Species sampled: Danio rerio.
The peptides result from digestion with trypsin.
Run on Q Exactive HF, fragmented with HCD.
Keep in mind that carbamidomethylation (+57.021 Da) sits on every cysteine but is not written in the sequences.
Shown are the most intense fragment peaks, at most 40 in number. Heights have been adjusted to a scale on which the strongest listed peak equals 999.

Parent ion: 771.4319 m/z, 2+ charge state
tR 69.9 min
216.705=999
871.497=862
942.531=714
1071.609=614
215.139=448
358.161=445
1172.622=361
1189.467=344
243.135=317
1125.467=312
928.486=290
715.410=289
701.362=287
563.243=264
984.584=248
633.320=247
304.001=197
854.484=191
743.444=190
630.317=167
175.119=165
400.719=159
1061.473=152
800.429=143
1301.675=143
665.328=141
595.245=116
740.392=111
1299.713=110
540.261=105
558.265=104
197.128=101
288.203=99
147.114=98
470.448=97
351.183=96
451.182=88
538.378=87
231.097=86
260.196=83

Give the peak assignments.
147.114  y1
260.196  y2
743.444  y6
871.497  y7
984.584  y8
1071.609  y9
1299.713  y11
243.135  b2
358.161  b3
854.484  y7-17
540.261  b5-18
215.139  a2

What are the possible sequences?
#1 LEDLSIQQNQLLK (99%)
Further peaks fit a co-eluting peptide: EIETEAGVNLAELR/2 at m/z 772.40, with y1 175.119, y2 288.203, y6 715.410, y9 942.531, y11 1172.622, y12 1301.675